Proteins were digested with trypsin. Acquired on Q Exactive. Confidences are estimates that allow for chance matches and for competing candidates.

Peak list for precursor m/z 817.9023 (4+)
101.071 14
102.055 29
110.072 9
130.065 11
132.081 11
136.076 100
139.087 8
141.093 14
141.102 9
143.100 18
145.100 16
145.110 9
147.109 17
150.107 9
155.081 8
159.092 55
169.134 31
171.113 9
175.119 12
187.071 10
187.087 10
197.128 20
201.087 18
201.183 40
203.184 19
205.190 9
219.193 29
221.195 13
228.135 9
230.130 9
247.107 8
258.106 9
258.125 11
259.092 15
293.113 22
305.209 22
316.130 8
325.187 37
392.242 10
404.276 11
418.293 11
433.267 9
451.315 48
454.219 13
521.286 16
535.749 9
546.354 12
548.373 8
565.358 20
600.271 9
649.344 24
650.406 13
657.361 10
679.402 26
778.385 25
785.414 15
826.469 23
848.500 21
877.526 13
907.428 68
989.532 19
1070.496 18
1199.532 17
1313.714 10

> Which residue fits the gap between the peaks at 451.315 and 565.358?
The separation is 114.043, consistent with asparagine (N) at residue mass 114.043.

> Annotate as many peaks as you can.
101.071 -> Imm-Q; 102.055 -> Imm-E; 136.076 -> Imm-Y; 159.092 -> Imm-W; 169.134 -> internal PV-CO; 171.113 -> internal GI; 187.071 -> internal EG; 197.128 -> internal PV; 201.087 -> internal EA; 228.135 -> internal VQ; 230.130 -> internal AW-CO; 258.106 -> internal EQ; 258.125 -> internal AW; 259.092 -> internal EE; 293.113 -> internal EY; 305.209 -> tag ion; 316.130 -> internal WE; 325.187 -> internal PVQ; 392.242 -> b1; 451.315 -> y1; 521.286 -> b2; 565.358 -> y2; 649.344 -> b3; 657.361 -> y8^2; 679.402 -> y3; 778.385 -> b4; 826.469 -> y4; 907.428 -> b5; 989.532 -> y5; 1070.496 -> b6; 1199.532 -> b7; 1313.714 -> y8

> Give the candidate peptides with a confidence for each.
(itraq8)-SEQEEYEAEGIAWEPVQYFNNK(itraq8) - near certain, 99%

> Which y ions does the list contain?
y1, y2, y3, y4, y5 and y8.